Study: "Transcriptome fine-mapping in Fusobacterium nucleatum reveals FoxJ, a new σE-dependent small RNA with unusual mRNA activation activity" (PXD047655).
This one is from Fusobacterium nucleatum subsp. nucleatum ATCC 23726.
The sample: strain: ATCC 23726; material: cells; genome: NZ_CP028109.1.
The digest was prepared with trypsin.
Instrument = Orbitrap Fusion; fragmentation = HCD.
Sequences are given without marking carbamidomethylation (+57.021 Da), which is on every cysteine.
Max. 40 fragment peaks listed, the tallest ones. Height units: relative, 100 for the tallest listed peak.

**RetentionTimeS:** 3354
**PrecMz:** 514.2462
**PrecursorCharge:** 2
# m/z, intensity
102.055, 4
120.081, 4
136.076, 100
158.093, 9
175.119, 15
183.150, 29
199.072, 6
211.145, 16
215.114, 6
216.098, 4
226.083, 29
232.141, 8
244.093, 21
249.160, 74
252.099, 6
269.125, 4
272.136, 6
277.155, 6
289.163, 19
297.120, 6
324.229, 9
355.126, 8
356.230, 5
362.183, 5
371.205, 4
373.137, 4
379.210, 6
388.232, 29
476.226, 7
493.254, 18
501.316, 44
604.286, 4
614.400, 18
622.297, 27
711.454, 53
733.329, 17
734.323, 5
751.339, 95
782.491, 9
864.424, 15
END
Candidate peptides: {"YIEENFGR": 0.99}
Modifications: none
Theoretical neutral mass: 1026.4771 Da
Precursor error: +0.8 ppm
Explained intensity: 57%
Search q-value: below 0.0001
From protein: Lysine 5,6-aminomutase beta subunit (FN1862, Q8RHX8)
Location: 112-119
Species: Fusobacterium nucleatum
Fragment annotation: 102.055 is Imm-E, 120.081 is Imm-F, 136.076 is Imm-Y, 158.093 is y_1-NH3, 175.119 is y_1, 215.114 is y_2-NH3, 232.141 is y_2, 249.160 is a_2, 277.155 is b_2, 355.126 is int. EEN-H2O, 362.183 is y_3-NH3, 373.137 is int. EEN, 379.210 is y_3, 476.226 is y_4-NH3, 493.254 is y_4, 604.286 is y_5-H2O, 622.297 is y_5, 733.329 is y_6-H2O, 751.339 is y_6, 864.424 is y_7
Likely also present: ENAPIIVGGR (2+), giving 244.093 is b_2, 289.163 is y_3, 388.232 is y_4, 501.316 is y_5, 614.400 is y_6, 711.454 is y_7, 782.491 is y_8